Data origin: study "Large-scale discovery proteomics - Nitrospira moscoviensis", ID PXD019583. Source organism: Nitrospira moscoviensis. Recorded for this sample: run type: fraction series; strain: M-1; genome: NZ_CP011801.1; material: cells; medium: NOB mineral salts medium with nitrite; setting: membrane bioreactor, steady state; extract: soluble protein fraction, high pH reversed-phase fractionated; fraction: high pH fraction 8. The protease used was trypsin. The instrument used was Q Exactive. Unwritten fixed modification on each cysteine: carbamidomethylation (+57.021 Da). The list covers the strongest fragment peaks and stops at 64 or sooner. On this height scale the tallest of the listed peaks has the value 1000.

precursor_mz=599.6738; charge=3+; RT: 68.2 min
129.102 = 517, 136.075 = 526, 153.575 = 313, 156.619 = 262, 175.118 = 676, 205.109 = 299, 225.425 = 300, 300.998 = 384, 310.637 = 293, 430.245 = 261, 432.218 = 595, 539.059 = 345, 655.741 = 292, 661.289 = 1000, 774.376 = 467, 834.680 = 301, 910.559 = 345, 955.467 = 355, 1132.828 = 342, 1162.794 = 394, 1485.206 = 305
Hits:
#1 VLEKVDILIINDGEAR [high]
Modified residues: none; Elemental formula: C79H137N21O26; Theoretical neutral mass: 1796.0044 Da; Matched intensity: 36%; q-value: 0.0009; From protein: Putative Carbohydrate/purine kinase, PfkB family (NITMOv2_3689, A0A0K2GGL4); Measured neutral mass: 1796.000 Da
Fragment annotation:
129.102 = 517 [?], 136.075 = 526 [?], 153.575 = 313 [?], 156.619 = 262 [?], 175.118 = 676 [y1+], 205.109 = 299 [?], 225.425 = 300 [?], 300.998 = 384 [?], 310.637 = 293 [?], 430.245 = 261 [?], 432.218 = 595 [y4+], 539.059 = 345 [?], 655.741 = 292 [?], 661.289 = 1000 [y6+], 774.376 = 467 [y7+], 834.680 = 301 [?], 910.559 = 345 [b8+], 955.467 = 355 [?], 1132.828 = 342 [?], 1162.794 = 394 [?], 1485.206 = 305 [?]